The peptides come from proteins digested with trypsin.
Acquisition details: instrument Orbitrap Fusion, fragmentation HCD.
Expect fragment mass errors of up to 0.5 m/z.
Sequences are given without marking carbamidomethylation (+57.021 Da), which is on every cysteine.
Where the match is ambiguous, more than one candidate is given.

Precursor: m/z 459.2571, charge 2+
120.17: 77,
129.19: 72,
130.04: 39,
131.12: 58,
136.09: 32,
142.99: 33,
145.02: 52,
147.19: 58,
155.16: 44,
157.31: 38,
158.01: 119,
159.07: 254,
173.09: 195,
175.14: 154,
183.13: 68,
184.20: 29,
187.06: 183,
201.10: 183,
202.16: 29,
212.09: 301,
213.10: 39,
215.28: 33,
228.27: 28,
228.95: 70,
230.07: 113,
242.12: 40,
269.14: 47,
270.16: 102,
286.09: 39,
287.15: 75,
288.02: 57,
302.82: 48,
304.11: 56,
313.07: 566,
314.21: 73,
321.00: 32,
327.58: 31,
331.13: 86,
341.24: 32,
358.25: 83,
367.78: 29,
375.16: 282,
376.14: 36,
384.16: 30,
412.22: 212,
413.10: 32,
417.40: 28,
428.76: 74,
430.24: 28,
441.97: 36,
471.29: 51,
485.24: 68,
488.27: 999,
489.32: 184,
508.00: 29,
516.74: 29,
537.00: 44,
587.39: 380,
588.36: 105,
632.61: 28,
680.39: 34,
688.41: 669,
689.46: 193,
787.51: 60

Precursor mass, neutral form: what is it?
(m/z − 1.00728) × 2 = 916.500 Da.

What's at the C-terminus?
It is arginine (R).

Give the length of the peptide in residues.
It contains 8 residues.

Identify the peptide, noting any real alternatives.
  [Carbamyl]-SVTVLAER 0.90

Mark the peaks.
488.27 [y4]; 688.41 [y6]; 313.07 [b3-H2O]; 587.39 [y5]; 212.09 [b2-H2O]; 375.16 [y3]; 412.22 [b4-H2O]; 689.46 [y6 isotope]; 489.32 [y4 isotope]; 175.14 [y1]; 158.01 [y1-NH3]; 230.07 [b2]; 588.36 [y5 isotope]; 331.13 [b3]; 358.25 [y3-NH3]; 287.15 [y2-NH3]; 787.51 [y7]; 131.12 [b1]; 304.11 [y2]; 471.29 [y4-NH3]; 376.14 [y3 isotope]; 413.10 [b4-H2O isotope]; 430.24 [b4]

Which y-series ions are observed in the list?
y1, y2, y3, y4, y5, y6 and y7.

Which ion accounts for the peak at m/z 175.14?
The peak at m/z 175.14 is y1: the last residue (R), charge 1+.

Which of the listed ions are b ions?
b1, b2, b3 and b4.